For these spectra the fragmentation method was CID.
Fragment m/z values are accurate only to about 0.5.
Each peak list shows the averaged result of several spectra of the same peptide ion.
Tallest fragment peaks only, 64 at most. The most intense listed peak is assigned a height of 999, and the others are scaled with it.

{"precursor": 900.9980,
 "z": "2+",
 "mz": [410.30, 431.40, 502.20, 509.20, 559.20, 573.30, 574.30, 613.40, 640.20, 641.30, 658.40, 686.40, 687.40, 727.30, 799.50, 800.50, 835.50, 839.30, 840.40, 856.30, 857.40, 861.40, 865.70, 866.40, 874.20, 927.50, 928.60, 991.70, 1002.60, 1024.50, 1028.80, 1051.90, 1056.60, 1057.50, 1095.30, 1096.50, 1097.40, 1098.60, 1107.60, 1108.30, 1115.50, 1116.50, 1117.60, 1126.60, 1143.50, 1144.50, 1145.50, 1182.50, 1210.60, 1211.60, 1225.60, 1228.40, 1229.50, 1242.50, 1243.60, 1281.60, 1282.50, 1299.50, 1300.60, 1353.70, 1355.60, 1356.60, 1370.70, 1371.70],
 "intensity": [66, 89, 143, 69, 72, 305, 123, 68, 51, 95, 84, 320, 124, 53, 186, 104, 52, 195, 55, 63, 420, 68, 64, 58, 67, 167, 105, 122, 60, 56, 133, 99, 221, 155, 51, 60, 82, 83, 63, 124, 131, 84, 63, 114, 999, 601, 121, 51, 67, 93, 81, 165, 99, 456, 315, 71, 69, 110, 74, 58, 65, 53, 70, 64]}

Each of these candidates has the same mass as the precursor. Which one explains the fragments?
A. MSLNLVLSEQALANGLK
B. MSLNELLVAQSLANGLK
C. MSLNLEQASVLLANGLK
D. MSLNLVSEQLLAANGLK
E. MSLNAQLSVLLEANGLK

MSLNLVSEQLLAANGLK (D). Matched b and y ions per candidate: 12 for A, 7 for B, 8 for C, 19 for D and 8 for E.

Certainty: firm, 99%
Peaks accounted for:
mz,ion
431.40,y4
502.20,y5
559.20,b5
573.30,y6
574.30,y6 13C
640.20,b6-18
641.30,b6-17
658.40,b6
686.40,y7
687.40,y7 13C
727.30,b7-18
799.50,y8
800.50,y8 13C
835.50,y16^2
856.30,b8-18
857.40,b8-17
874.20,b8
927.50,y9
928.60,y9 13C
1002.60,b9
1056.60,y10
1057.50,y10 13C
1097.40,b10-18
1098.60,b10-17
1115.50,b10
1116.50,b10 13C
1126.60,y11-17
1143.50,y11
1144.50,y11 13C
1210.60,b11-18
1211.60,b11-17
1225.60,y12-17
1228.40,b11
1229.50,b11 13C
1242.50,y12
1243.60,y12 13C
1281.60,b12-18
1299.50,b12
1300.60,b12 13C
1353.70,b13-17
1355.60,y13
1356.60,y13 13C
1370.70,b13
1371.70,b13 13C